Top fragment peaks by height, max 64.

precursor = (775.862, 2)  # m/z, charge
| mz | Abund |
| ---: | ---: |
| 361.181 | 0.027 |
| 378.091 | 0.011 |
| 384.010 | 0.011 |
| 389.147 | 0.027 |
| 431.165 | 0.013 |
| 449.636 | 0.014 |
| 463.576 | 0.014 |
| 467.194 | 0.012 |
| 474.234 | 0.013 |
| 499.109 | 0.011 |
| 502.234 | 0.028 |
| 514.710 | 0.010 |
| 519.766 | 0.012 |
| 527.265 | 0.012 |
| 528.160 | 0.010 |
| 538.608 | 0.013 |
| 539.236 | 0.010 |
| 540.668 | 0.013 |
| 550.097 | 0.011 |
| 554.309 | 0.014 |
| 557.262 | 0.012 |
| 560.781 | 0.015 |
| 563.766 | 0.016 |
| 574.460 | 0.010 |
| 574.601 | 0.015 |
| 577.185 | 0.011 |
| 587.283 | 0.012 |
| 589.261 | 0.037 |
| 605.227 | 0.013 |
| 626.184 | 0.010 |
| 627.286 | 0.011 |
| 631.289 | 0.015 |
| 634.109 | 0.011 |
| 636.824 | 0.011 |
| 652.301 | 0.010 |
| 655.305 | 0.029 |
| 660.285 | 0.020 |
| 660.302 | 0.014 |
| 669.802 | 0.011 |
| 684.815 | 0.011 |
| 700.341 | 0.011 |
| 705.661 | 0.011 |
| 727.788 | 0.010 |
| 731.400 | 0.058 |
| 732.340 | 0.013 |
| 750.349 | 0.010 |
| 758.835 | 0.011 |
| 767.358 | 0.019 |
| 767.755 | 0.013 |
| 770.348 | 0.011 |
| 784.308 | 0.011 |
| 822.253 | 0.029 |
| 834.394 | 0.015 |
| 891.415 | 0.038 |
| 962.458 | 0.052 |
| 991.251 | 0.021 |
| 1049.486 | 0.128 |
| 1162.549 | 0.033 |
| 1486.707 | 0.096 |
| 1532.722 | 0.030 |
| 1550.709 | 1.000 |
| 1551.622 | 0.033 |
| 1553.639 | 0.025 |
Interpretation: SPGM[Oxidation]ISAGTESGVGER 0.99
Mods: oxidation on M4; Chemical formula: C61H103N19O26S; Theoretical neutral mass: 1549.7042 Da; Matched intensity: 66%; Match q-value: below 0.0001; Species: Caulobacter vibrioides; Precursor neutral mass: 1549.709 Da
Interpreted peaks:
* 1550.709 = precursor
* 1049.486 = y11
* 962.458 = y10
* 891.415 = y9
* 589.261 = b6
* 1162.549 = y12
* 655.305 = y13(2+)
* 502.234 = b5
* 361.181 = y3
* 389.147 = b4
* 767.358 = precursor-NH3(2+)
* 834.394 = y8
* 660.302 = b7
* 474.234 = a5
* 732.340 = y15(2+)
* 587.283 = y6-NH3
* 700.341 = y15-CH4SO(2+)

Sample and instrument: Organism: Caulobacter vibrioides NA1000. Sample conditions: strain: NA1000; medium: PYE. Digestion of the proteins employed trypsin. MS used: timsTOF Pro.